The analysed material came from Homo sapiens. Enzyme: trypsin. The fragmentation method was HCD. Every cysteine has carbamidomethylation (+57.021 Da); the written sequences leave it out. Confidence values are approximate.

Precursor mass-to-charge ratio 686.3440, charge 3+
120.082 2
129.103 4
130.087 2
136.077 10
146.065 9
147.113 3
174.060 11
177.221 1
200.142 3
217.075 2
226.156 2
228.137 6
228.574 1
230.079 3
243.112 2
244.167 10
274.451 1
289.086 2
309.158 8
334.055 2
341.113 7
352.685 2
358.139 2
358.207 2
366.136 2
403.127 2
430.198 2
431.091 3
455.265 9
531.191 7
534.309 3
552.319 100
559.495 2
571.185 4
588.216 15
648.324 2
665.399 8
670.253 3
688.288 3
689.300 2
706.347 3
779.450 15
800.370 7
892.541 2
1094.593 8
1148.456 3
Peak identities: y1 = 147.113, y2 = 244.167, y3 = 358.207, y4 = 455.265, y4++ = 228.137, y5 = 552.319, y6 = 665.399, y7 = 779.450, y8 = 892.541, y10 = 1094.593, b1 = 174.060, b2 = 289.086, b3 = 403.127, b4 = 531.191, b5 = 588.216, b7 = 800.370, y1-H2O = 129.103, y1-NH3 = 130.087, y2-H2O = 226.156, b5-NH3 = 571.185, b6-NH3 = 670.253, b10-NH3 = 1148.456, a1 = 146.065, int DN = 230.079, int NQ = 243.112, int PPN = 309.158, int DNQ = 358.139, int SDLN = 430.198, imm. Y = 136.077
First choice: (+42.01)-MDNQGVIYSDLNLPPNPK
Confidence: confident
Modifications: acetylation on the N-terminus
Error: +8.1 ppm
From protein: NKG2-A/NKG2-B type II integral membrane protein (KLRC1, P26715)
Protein positions: 1-18
Order not shown by the fragments: V6-I7, S9-D10